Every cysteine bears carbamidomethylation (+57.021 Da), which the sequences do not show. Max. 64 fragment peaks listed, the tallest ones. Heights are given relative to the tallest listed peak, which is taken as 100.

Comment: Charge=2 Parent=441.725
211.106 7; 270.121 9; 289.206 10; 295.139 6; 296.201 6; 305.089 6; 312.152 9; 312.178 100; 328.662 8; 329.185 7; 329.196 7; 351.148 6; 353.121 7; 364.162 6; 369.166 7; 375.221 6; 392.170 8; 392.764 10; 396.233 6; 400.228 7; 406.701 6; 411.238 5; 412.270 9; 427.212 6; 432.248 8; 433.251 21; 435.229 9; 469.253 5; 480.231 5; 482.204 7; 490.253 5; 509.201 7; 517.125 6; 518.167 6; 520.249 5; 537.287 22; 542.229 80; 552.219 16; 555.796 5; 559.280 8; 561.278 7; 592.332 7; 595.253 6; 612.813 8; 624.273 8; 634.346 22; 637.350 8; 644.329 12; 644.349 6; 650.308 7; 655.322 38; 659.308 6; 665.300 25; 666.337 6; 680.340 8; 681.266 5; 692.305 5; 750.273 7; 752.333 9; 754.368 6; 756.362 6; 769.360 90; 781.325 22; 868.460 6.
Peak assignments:
y2 312.178
y3 427.212
y4 542.229
y5 655.322
y6 769.360
y6-17 752.333
b2-17 211.106
Match: LNIDDHR - confident
Modifications: none
Formula: C36H59N13O13
Explained intensity: 41%
Cleavages seen: 5 of 6
Taxon: Brucella abortus
Measured neutral mass: 881.435 Da

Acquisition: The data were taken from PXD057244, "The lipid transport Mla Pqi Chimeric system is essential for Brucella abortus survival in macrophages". In terms of species, the sample is from Brucella abortus. The sample: material: cell lysate; extract: Strep-tag affinity pull-down of MpcA (MagStrep XT beads). Protease used: trypsin. Instrument | timsTOF Pro.